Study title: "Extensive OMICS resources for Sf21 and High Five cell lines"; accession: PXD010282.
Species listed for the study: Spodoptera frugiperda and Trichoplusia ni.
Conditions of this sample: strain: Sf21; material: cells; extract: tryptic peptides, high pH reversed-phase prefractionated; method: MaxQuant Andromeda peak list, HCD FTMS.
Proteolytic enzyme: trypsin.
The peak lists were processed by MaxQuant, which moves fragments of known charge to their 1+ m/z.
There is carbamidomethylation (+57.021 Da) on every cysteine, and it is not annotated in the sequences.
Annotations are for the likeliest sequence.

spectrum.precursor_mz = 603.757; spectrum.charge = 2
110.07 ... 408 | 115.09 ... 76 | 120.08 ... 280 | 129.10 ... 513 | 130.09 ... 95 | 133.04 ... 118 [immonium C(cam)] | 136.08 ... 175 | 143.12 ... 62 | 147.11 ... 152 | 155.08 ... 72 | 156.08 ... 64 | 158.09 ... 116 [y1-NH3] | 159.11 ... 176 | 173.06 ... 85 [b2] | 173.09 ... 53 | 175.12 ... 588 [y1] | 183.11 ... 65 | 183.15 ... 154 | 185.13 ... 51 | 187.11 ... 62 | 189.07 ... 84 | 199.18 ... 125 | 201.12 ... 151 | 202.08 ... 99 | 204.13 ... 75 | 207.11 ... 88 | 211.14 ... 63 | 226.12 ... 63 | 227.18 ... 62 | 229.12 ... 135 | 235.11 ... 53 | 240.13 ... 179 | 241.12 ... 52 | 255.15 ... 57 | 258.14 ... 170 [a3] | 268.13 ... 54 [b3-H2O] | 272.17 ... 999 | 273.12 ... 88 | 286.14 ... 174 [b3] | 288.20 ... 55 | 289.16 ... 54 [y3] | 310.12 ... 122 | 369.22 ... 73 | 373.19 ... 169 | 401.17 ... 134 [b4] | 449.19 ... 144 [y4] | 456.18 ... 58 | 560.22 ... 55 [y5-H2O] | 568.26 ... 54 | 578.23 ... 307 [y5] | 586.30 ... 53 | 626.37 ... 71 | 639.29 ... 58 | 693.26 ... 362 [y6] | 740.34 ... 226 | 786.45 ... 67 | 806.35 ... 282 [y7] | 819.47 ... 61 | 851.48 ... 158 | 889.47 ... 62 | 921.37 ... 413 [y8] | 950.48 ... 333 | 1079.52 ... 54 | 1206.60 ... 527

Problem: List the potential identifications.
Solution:
#1 DGLDLDECGGR 0.99

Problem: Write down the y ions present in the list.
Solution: y1, y3, y4, y5, y6, y7 and y8.

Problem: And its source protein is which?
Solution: Inositol 1,4,5-trisphosphate receptor (LOC118280811, A0A9R0DYJ4, Spodoptera frugiperda), residues 1050 to 1060; the same sequence is also encoded elsewhere (other genes: 1).

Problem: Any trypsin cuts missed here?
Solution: No site was missed.